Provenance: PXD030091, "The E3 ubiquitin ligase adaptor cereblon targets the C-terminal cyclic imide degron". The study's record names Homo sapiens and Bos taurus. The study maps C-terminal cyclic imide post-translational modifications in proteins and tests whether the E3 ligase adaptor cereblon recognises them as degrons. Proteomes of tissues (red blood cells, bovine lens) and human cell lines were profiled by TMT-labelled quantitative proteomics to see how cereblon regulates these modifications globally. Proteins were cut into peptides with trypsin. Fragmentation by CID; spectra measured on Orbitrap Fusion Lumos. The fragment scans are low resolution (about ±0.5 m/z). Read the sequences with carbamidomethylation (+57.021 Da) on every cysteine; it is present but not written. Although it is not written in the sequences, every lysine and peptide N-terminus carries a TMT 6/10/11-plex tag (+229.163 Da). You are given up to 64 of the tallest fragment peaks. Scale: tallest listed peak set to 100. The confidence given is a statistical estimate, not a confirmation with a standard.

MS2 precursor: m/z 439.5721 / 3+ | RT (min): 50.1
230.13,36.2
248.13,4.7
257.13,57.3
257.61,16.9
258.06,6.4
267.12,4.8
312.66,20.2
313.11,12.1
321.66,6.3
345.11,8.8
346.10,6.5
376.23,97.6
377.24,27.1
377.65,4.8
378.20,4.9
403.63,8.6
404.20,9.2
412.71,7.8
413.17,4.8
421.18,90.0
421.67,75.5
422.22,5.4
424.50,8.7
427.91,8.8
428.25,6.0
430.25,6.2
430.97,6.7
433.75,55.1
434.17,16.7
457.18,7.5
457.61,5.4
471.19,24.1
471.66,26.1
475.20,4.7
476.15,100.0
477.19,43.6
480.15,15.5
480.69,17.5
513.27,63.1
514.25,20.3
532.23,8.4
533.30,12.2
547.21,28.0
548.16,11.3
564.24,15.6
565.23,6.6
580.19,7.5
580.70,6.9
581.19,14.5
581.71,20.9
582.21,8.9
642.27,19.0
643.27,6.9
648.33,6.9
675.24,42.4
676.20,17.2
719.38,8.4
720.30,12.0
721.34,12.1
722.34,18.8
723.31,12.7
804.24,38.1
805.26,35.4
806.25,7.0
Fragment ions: 376.23: y1, 513.27: y2, 257.13: y2(2+), 642.27: y3, 321.66: y3(2+), 421.18: y5(2+), 476.15: b2, 547.21: b3, 675.24: b4, 804.24: b5, 471.66: b6(2+), 433.75: precursor-H2O(3+), 377.24: y1 13C, 477.19: b2 13C, 514.25: y2 13C, 548.16: b3 13C, 643.27: y3 13C, 676.20: b4 13C
Best candidate: MDAQEHK - fairly high, 95%
Molecular formula: C50[13C]8H95N13[15N]2O17S | Calculated monoisotopic mass: 1315.6960 Da | Precursor mass error: -1.2 ppm | Intensity explained: 56% | Bond coverage: 5 of 6 | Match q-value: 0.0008 | Order not fixed by the main ion series: M1-D2